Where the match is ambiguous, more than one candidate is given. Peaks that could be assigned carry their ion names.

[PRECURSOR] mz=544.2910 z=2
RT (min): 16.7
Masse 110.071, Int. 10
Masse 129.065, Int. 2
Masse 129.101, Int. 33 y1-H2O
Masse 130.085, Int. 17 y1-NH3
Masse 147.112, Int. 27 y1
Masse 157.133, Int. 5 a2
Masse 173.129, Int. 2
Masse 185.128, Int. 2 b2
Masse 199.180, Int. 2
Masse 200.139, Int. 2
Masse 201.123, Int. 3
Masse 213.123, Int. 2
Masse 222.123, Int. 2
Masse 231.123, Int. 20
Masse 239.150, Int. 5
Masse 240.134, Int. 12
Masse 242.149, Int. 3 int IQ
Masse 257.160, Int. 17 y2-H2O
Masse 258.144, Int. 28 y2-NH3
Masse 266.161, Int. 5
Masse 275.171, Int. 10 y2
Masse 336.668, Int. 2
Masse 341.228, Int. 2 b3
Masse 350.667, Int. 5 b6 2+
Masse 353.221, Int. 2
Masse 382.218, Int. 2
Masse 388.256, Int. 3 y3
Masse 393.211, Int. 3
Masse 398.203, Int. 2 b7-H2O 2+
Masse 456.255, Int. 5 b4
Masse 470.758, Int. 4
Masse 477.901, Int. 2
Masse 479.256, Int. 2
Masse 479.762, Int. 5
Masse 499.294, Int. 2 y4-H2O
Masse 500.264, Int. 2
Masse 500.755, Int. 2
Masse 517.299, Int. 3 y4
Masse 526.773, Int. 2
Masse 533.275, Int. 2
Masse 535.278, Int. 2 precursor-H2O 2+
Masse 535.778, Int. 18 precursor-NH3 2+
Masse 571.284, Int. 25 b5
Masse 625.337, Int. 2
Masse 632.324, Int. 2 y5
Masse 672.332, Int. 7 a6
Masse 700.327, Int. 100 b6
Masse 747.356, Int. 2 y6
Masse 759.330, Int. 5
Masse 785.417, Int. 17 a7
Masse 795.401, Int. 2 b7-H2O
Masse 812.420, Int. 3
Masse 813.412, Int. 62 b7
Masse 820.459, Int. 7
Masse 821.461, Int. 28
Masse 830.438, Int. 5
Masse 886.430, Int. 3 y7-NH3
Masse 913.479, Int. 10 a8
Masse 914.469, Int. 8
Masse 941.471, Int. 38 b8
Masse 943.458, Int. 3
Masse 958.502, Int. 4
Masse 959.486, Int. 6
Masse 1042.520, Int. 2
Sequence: ALRDDEIQK
Conf.: very high
Mods: none | Explained intensity: 73% | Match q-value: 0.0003 | Organism: Drosophila melanogaster

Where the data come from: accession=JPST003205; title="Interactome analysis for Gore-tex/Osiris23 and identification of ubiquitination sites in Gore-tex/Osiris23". The sample was taken from Drosophila melanogaster. S2 cells transfected with HA- or Flag-tagged Gox; RIPA lysis; immunoprecipitation with antibody magnetic beads; digestion; nanoLC C18 with LTQ-Orbitrap Velos Pro (CID, experiment 1) or Orbitrap Eclipse with Aurora column (HCD, experiments 2-3), data-dependent. Sample conditions: strain: Schneider 2 (S2) cells; material: cultured cells; medium: Sf-900II serum-free medium. enzyme=trypsin.